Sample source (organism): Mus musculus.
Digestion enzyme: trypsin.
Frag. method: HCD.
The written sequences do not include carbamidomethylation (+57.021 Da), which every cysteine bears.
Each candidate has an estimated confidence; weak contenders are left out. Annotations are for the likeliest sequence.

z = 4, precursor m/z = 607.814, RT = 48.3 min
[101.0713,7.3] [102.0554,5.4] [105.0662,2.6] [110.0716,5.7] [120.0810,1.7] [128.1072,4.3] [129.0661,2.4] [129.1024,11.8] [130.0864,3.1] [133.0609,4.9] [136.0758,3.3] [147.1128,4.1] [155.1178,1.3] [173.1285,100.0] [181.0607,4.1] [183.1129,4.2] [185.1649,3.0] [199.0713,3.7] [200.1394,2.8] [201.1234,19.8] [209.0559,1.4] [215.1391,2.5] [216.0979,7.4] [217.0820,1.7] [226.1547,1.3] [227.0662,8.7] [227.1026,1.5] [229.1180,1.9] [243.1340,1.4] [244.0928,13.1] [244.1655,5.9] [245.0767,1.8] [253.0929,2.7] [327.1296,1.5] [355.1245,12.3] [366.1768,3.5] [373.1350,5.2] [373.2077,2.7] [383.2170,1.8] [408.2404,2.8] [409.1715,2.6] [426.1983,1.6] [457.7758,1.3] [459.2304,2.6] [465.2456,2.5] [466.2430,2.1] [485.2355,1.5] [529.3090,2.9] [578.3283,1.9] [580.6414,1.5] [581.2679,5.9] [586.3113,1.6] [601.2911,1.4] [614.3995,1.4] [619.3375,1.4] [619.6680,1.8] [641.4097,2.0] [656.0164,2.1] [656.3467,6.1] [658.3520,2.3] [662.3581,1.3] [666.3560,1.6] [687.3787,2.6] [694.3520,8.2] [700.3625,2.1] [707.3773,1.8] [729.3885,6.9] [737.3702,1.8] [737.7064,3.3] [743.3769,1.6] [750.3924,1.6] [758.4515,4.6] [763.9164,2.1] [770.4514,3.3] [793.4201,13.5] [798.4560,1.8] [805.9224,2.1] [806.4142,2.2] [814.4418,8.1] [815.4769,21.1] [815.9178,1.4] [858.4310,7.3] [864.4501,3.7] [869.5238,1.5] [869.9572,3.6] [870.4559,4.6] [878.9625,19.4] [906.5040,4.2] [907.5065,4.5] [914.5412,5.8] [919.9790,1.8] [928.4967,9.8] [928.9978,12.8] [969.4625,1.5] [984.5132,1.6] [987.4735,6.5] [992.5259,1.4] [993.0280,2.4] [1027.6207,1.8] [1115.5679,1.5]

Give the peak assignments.
y1 at 147.1128, y3 at 373.2077, y4 at 529.3090, y5 at 658.3520, y6 at 729.3885, y7 at 858.4310, y8 at 987.4735, y9 at 1115.5679, y12++ at 707.3773, y13++ at 763.9164, y14++ at 814.4418, y15++ at 878.9625, y16++ at 928.4967, y16+++ at 619.3375, y17++ at 992.5259, y18+++ at 700.3625, y19+++ at 743.3769, b2 at 201.1234, y1-H2O at 129.1024, y1-NH3 at 130.0864, y8-H2O at 969.4625, y8-H2O++ at 485.2355, y14-NH3++ at 805.9224, y15-H2O++ at 869.9572, y15-NH3++ at 870.4559, y16-NH3++ at 919.9790, b2-H2O at 183.1129, a2 at 173.1285, internal AK at 200.1394, internal TL at 215.1391, internal ED-CO at 217.0820, internal ED-H2O at 227.0662, internal PE at 227.1026, internal VE at 229.1180, internal LE at 243.1340, internal DQ at 244.0928, internal ED at 245.0767, internal EDQ-H2O at 355.1245, internal EDQ at 373.1350, Q immonium at 101.0713, E immonium at 102.0554, y16+++ isotope at 619.6680, y16++ isotope at 928.9978, y17++ isotope at 993.0280

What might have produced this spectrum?
SLEDQVETLRAAKEEAERPEK, 0.98
Probably co-isolated: SQIHDIVLVGGSTRIPK (3+), giving b2 at 216.0979, y2 at 244.1655, b4 at 466.2430, b5 at 581.2679, y5 at 614.3995, b6 at 694.3520, y7 at 758.4515, b7 at 793.4201, y8 at 815.4769, b8 at 906.5040, y9 at 914.5412, y10 at 1027.6207